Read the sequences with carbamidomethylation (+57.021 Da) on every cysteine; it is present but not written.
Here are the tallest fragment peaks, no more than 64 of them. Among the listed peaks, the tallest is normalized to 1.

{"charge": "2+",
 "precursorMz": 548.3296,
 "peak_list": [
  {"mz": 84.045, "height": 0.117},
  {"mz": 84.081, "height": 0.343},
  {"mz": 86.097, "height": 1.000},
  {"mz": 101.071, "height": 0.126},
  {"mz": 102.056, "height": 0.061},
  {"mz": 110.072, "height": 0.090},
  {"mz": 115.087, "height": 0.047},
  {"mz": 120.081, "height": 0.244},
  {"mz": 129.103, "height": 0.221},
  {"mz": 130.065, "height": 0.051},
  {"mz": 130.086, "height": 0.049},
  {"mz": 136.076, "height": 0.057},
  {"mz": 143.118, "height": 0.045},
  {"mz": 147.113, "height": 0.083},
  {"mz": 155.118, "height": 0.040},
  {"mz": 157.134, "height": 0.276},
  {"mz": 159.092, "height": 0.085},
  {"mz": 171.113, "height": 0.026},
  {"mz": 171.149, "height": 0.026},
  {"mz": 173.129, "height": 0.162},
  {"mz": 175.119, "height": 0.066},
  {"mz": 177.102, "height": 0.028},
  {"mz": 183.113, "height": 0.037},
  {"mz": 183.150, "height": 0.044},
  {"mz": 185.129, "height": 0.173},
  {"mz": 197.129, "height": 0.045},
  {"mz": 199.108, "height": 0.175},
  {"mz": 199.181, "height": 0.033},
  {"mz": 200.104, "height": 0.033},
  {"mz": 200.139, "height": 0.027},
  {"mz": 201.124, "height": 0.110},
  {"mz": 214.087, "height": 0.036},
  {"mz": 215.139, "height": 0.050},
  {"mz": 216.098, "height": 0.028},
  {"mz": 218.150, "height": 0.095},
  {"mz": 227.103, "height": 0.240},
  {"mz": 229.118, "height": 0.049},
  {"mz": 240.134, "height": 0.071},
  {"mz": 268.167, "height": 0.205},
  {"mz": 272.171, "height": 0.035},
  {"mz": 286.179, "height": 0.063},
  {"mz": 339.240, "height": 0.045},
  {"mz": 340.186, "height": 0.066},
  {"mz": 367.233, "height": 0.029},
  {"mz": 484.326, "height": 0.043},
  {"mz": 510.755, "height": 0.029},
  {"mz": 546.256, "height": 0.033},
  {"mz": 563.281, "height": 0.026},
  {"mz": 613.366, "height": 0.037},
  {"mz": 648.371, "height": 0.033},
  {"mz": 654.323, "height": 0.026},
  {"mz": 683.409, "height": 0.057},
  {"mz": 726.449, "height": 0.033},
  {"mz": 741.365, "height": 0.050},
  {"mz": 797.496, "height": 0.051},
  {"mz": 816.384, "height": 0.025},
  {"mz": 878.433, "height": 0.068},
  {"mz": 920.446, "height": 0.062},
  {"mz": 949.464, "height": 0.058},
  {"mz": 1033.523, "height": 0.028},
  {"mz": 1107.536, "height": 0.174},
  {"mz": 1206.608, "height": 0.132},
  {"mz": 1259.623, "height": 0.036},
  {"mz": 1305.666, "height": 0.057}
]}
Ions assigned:
* 175.119 = y1 +R
* 272.171 = y2 +P
* 484.326 = y4 +VI
* 613.366 = y5 +E
* 726.449 = y6 +L
* 797.496 = y7 +A
* 171.113 = b2 +VA
* 143.118 = a2
* 84.045 = E-H2O immonium
* 86.097 = L/I immonium
* 101.071 = Q immonium
* 102.056 = E immonium
Sequence: VAQALEVIPR [0.90]
PTMs: none
Theoretical neutral mass: 1094.6448 Da
Backbone bonds with an ion: 7 of 9
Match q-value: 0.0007
Taxon: Mus musculus
Precursor neutral mass: 1094.645 Da

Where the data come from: The analysed material came from Mus musculus. Recorded for this sample: material: testis; genotype: wild type; extract: PDCD5 immunoprecipitate. The enzyme used for digestion was trypsin. Instrument for these spectra: Q Exactive Plus. Fragments with a clear isotope pattern were recalculated as singly charged ions.